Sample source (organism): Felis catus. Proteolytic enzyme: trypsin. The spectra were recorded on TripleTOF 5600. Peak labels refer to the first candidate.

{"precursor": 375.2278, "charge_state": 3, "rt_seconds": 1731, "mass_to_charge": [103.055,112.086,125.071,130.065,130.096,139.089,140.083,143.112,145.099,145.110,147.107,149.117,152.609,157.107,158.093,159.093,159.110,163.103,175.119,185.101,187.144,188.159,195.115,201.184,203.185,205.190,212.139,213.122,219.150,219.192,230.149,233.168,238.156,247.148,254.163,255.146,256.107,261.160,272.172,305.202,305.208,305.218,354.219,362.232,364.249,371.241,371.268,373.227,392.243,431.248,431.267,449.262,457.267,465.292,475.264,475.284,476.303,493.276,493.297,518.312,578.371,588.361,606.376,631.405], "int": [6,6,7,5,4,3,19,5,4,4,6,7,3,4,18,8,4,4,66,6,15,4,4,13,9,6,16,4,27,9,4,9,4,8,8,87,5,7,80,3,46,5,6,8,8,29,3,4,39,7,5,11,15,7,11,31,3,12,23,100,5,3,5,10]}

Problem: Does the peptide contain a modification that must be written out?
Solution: Yes. On the peptide: an iTRAQ 8-plex tag on the N-terminus.

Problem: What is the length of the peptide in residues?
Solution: A total of 7 residues.

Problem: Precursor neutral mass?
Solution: 1122.662 Da, from (m/z − 1.00728) × 3.

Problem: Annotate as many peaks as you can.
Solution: 175.119 y1 +R; 272.172 y2 +P; 371.241 y3 +V; 518.312 y4 +F; 631.405 y5 +L; 392.243 b1 +(+304.21)-S; 493.297 b2 +T; 606.376 b3 +L; 158.093 y1-NH3; 254.163 y2-H2O; 255.146 y2-NH3; 354.219 y3-NH3; 475.284 b2-H2O; 588.361 b3-H2O; 364.249 a1; 465.292 a2; 578.371 a3; 261.160 int LF; 112.086 immonium R-NH3

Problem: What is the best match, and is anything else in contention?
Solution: {"(+304.21)-STLFVPR": 0.99}

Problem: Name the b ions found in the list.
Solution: b1, b2 and b3.

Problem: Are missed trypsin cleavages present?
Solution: No.

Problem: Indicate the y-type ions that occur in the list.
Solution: y1, y2, y3, y4 and y5.